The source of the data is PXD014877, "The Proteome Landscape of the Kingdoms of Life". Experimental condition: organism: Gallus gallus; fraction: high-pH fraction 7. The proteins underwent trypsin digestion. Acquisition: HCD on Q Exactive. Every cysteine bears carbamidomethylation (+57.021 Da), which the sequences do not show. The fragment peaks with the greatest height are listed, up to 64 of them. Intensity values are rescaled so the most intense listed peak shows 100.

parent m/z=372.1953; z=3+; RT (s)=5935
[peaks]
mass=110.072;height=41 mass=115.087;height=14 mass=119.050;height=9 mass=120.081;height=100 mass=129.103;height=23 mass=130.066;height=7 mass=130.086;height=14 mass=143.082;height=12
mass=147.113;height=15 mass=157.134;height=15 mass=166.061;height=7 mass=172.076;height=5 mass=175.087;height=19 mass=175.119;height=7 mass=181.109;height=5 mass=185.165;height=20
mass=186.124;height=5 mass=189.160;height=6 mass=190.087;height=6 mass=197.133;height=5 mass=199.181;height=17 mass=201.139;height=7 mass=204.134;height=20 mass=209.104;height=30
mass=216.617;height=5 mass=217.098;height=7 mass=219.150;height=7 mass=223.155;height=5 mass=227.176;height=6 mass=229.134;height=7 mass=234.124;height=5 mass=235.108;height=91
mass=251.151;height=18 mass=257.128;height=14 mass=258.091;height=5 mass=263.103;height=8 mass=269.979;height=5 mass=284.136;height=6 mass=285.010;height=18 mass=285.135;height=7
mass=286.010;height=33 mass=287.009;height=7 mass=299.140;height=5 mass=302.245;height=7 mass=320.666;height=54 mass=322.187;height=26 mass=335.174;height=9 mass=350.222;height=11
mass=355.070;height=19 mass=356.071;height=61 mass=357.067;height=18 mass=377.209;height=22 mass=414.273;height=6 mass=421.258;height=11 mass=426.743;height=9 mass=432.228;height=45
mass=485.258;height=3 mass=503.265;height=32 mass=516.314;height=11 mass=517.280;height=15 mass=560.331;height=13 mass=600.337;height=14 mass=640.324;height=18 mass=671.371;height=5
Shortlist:
1. DFVLHAPMGK (99%)
Modifications: none
Chemical formula: C51H79N13O13S
Theoretical neutral mass: 1113.5641 Da
Bonds covered: 8 of 9
Protein's organism: Gallus gallus
Neutral mass: 1113.564 Da
Peak labels:
* 110.07 = H immonium
* 120.08 = F immonium
* 129.10 = y1-H2O
* 130.09 = y1-NH3
* 147.11 = y1
* 181.11 = int HA-CO
* 186.12 = y2-H2O
* 204.13 = y2
* 209.10 = int HA
* 216.62 = y4^2
* 223.16 = int LH-CO
* 235.11 = a2
* 251.15 = int LH
* 263.10 = b2
* 320.67 = y6^2
* 322.19 = int LHA
* 335.17 = y3
* 350.22 = int VLH
* 377.21 = y7^2
* 421.26 = int VLHA
* 426.74 = y8^2
* 432.23 = y4
* 503.27 = y5
* 640.32 = y6